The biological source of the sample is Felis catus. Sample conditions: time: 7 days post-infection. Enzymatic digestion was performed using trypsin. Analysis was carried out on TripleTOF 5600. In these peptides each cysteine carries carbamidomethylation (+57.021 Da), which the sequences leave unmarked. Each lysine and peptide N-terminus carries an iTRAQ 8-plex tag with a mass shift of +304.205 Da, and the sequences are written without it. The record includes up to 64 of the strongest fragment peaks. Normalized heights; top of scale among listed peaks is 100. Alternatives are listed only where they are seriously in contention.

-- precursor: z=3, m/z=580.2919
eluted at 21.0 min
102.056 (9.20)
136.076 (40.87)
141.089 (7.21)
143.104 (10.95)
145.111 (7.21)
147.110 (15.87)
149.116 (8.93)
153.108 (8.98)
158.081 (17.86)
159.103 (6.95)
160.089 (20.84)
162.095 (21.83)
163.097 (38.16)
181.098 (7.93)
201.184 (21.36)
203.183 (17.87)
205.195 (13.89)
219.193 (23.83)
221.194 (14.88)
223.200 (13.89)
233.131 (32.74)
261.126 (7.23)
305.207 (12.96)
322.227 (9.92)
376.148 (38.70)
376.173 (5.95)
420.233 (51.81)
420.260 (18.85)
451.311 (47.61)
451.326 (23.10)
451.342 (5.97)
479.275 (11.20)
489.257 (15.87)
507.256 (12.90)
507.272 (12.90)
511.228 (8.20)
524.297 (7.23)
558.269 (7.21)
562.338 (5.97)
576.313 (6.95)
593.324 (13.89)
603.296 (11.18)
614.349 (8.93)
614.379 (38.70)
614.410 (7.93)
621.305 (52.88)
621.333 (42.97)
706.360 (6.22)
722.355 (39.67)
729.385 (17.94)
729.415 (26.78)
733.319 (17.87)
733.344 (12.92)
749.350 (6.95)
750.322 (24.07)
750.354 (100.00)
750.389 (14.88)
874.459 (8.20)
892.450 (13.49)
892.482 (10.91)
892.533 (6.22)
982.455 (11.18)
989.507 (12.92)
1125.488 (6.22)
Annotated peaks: 451.311 is y(1) +K, 729.415 is y(3) +YD, 989.507 is y(5) +EM, 621.333 is b(2) +CR, 750.389 is b(3) +E, 102.056 is imm(E), 136.076 is imm(Y)
Call: CREEMYDK
Assignment confidence: fair
Lower-ranked matches: CREEMDYK (speculative)
Two adjacent residues could be the other way round.
Precursor neutral mass: 1737.854 Da